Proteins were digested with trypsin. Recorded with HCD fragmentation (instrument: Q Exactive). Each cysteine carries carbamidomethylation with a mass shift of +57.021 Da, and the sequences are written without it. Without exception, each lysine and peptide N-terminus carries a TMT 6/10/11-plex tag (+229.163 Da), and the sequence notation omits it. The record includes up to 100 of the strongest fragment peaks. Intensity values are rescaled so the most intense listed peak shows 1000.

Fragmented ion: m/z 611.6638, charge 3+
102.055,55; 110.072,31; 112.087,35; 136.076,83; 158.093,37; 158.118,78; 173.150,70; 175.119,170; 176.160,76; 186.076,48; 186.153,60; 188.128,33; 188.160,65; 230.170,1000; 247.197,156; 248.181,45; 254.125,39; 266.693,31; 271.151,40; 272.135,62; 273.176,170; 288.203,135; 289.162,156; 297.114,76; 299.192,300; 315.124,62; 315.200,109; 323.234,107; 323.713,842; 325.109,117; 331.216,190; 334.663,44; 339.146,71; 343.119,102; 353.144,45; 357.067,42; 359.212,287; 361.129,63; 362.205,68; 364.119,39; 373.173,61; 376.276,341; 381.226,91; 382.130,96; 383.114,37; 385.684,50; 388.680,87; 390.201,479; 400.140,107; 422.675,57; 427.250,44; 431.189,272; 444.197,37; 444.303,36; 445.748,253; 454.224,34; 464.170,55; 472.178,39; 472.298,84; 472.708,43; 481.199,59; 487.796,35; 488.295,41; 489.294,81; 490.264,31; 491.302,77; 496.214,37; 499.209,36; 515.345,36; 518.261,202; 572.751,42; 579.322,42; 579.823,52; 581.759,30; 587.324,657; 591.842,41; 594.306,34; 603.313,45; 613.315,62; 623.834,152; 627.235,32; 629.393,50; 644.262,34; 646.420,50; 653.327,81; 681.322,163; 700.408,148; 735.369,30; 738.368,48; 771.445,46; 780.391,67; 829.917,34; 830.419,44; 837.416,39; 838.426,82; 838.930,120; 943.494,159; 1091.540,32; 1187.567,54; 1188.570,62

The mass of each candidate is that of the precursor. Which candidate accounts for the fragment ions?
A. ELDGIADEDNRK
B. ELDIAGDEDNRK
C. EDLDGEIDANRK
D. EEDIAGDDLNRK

ELDIAGDEDNRK, option B. b and y ions matched to peaks: 12 for A, 14 for B, 8 for C and 6 for D.

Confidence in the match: almost certain
Peak identities:
intact tag 230.170
y3^2 323.713
b3 587.324
y1 376.276
b1 359.212
y5^2 445.748
a1 331.216
b7 943.494
y9^2 623.834
b4 700.408
y3-17^2 315.200
y4^2 381.226
b2 472.298
b9 iso1 1188.570
E immonium 102.055
b9 1187.567
y3 646.420
y3-17 629.393
b5 771.445
y2-17 515.345
a2 444.303
R-17 immonium 112.087
y2^2 266.693